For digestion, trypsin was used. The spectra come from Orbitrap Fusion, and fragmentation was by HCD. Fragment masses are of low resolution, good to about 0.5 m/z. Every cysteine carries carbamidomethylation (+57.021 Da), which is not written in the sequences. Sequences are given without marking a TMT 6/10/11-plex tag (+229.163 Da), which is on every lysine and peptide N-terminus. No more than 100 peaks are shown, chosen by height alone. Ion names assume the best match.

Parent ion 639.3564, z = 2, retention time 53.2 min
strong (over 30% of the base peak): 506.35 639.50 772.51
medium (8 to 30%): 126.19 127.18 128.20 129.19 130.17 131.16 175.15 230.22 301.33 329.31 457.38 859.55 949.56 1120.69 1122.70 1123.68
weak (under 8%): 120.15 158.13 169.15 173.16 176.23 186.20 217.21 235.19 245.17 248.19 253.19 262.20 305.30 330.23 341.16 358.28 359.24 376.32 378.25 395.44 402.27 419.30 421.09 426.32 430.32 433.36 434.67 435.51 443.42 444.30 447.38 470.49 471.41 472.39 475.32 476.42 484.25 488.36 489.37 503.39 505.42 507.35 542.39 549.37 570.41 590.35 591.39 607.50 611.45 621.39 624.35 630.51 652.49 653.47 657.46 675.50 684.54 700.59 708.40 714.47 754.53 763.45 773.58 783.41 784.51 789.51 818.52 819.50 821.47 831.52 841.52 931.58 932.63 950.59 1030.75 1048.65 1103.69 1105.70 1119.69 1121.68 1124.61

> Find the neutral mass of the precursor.
Neutral mass: 1276.698 Da; formula: (m/z − 1.00728) × 2.

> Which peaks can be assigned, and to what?
y1 +R = 175.15 | y3 +PF = 419.30 | y4 +S = 506.35 | y5 +D = 621.39 | y6 +S = 708.40 | y7 +I = 821.47 | y8 +Q = 949.56 | y8²⁺ = 475.32 | b1 +V = 329.31 | b2 +Q = 457.38 | b3 +I = 570.41 | b4 +S = 657.46 | b5 +D = 772.51 | b6 +S = 859.55 | b8 +PF = 1103.69 | y1-NH3 = 158.13 | y2-NH3 = 305.30 | y4-H2O = 488.36 | y4-NH3 = 489.37 | y8-H2O = 931.58 | b5-H2O = 754.53 | b6-H2O = 841.52 | a1 = 301.33 | a3 = 542.39 | a6 = 831.52 | prec-H2O²⁺ = 630.51 | immonium F = 120.15 | y4 isotope = 507.35 | b5 isotope = 773.58 | y8 isotope = 950.59

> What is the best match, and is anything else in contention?
- VQISDSPFR	99%

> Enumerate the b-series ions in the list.
b1, b2, b3, b4, b5, b6 and b8.